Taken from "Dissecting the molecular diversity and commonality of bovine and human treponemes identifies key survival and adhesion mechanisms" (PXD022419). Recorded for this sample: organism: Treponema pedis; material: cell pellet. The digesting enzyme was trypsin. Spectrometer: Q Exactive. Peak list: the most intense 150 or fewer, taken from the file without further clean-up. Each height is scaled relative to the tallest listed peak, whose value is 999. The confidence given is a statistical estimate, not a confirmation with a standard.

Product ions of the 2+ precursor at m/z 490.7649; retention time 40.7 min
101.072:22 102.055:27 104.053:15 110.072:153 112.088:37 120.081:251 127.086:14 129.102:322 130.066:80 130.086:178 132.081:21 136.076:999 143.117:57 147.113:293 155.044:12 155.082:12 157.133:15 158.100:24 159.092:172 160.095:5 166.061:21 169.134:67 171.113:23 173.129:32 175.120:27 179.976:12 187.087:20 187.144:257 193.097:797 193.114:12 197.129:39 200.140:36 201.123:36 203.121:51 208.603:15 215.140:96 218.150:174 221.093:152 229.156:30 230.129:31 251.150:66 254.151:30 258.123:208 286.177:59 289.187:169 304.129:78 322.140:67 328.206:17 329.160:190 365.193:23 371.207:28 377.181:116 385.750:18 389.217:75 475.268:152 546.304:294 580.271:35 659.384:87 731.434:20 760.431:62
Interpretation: GYTIAWAAK [near certain, 99%]
PTMs: none | Chemical formula: C47H69N11O12 | Monoisotopic mass: 979.5127 Da | Precursor mass error: +2.6 ppm | Intensity explained: 77% | Source protein: Lipoprotein (TPE_2481, S6A1W7) | Observed mass: 979.515 Da
Interpreted peaks:
- 129.102: y1-H2O
- 130.086: y1-NH3
- 136.076: Imm-Y
- 147.113: y1
- 159.092: Imm-W
- 160.095: Imm-W 13C
- 187.144: internal-TI-CO
- 193.097: a2
- 197.129: internal-TI-H2O
- 200.140: y2-H2O
- 201.123: y2-NH3
- 215.140: internal-TI
- 218.150: y2
- 221.093: b2
- 230.129: internal-AW-CO
- 258.123: internal-AW
- 286.177: internal-TIA
- 289.187: y3
- 304.129: b3-H2O
- 322.140: b3
- 329.160: internal-AWA
- 371.207: internal-IAW
- 475.268: y4
- 546.304: y5
- 659.384: y6
- 760.431: y7